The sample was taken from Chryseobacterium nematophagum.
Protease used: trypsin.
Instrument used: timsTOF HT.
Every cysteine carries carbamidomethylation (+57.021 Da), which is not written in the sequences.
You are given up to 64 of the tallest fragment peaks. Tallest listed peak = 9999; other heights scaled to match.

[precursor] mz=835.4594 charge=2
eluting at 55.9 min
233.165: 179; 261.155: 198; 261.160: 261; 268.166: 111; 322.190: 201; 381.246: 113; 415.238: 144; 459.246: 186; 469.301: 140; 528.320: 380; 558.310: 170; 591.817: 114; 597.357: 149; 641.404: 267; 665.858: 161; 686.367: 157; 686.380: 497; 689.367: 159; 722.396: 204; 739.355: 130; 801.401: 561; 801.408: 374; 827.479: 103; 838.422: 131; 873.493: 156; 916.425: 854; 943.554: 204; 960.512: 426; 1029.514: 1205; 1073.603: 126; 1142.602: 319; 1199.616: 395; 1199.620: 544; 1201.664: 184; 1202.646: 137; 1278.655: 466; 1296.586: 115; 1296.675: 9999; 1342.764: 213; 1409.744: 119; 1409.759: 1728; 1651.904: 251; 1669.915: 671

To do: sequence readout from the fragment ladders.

Neutral precursor mass: 1668.904 Da, from m/z 835.4594 at charge 2+.

y ladder, read from the C-terminal end, beginning with water plus a proton (19.018):
y2 322.190: +303.172 = tentatively F + R, order unknown
y3 459.246: +137.056 = H
y4 558.310: +99.064 = V
y5 686.367: +128.057 = Q
y6 801.401: +115.034 = D
y7 916.425: +115.024 = D
y8 1029.514: +113.089 = L/I
y9 1142.602: +113.088 = L/I
y10 1199.616: +57.014 = G
y11 1296.675: +97.059 = P
y12 1409.759: +113.084 = L/I
From the last y ion to the whole peptide (MH+): 260.15 = tentatively F + L/I, order unknown

The b series is read from the N-terminus and starts from a proton (1.007):
b2 261.160: +260.153 = tentatively F + L/I, order unknown
b? 528.320: +267.160 = an unassigned stretch
b? 641.404: +113.084 = L/I

Sequence with mass gaps: [260.153]LPGLLDDQVH[303.172]. L stands for leucine or isoleucine, which have the same mass.

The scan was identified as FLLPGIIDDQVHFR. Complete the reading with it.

- FL: calculated 260.152, observed 260.153
- FR: calculated 303.170, observed 303.172
Whole peptide: calculated 1668.899 Da, measured 1668.904.

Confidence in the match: confident
Interpreted peaks: a2 233.165; b2 261.160; internal LPG 268.166; y2 322.190; y3 459.246; b5 528.320; y4 558.310; b6 641.404; b12-H2O^2 665.858; y5 686.367; y6 801.401; y7 916.425; y8 1029.514; y9 1142.602; y10 1199.616; y11-H2O 1278.655; y11 1296.675; y12 1409.759; precursor 1669.915